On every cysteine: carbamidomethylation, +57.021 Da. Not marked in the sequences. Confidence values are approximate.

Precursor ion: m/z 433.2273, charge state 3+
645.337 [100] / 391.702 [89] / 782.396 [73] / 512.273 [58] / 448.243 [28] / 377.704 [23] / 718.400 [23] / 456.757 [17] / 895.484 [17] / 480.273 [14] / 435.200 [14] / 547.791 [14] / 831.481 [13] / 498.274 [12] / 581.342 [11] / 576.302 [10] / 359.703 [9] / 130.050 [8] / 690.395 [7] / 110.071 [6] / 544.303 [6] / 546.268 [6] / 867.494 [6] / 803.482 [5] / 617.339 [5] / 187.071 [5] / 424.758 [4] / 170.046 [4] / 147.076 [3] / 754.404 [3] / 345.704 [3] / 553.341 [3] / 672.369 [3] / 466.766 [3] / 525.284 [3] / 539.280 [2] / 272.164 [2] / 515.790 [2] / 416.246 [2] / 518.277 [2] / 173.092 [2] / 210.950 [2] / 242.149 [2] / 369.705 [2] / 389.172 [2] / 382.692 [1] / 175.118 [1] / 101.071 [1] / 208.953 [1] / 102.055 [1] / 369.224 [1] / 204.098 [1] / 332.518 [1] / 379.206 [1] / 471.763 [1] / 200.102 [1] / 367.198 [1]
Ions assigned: Imm-Q = 101.071, Imm-E = 102.055, Imm-H = 110.071, y1-NH3 = 130.050, y1 = 147.076, y2-NH3 = 187.071, internal QA = 200.102, y2 = 204.098, internal LQ = 242.149, internal HLQ = 379.206, b6-H2O²⁺ = 382.692, b6²⁺ = 391.702, b7²⁺ = 448.243, b8²⁺ = 512.273, a4 = 518.277, b9-NH3²⁺ = 539.280, b4 = 546.268, b9²⁺ = 547.791, b10²⁺ = 576.302, b5-CH4SO = 581.342, a5 = 617.339, b5 = 645.337, b6-CH4SO = 718.400, a6 = 754.404, b6 = 782.396, b7-CH4SO = 831.481, b7 = 895.484
Top hit: M(ox)REIVHLQAGQ
P(correct): 0.50
Next best: M(ox)REIVHIQAGQ, probability 0.50
The sequence fits with Ile and with Leu.
Measured neutral mass: 1296.660 Da

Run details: The sample derives from Bos taurus. Experimental condition: material: purified brain tubulin; treatment: none (purified tubulin). The sample was digested using trypsin. Spectra from Q Exactive HF.